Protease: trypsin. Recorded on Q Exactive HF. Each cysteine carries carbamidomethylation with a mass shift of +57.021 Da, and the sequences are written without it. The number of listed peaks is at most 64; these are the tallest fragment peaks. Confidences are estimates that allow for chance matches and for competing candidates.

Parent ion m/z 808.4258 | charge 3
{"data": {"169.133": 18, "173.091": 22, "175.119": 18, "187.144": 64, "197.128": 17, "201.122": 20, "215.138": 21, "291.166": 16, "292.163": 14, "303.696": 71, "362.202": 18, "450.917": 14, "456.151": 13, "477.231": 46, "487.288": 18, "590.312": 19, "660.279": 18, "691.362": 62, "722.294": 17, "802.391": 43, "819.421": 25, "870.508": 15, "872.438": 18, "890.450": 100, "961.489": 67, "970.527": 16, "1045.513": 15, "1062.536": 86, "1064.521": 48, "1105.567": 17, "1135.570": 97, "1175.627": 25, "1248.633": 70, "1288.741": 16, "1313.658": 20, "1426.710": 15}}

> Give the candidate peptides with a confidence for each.
GSSAEDIYKLAIITAAQTLDNTK
Confidence in the match: secure

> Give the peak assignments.
173.091	y3-NH3^2+
187.144	internal IT-CO
197.128	internal IT-H2O
215.138	internal IT
292.163	internal YK
362.202	y3
477.231	y4
590.312	y5
660.279	b7
691.362	y6
802.391	y7-NH3
819.421	y7
872.438	y8-H2O
890.450	y8
961.489	y9
1045.513	y10-NH3
1062.536	y10
1064.521	b10
1135.570	b11
1175.627	y11
1248.633	b12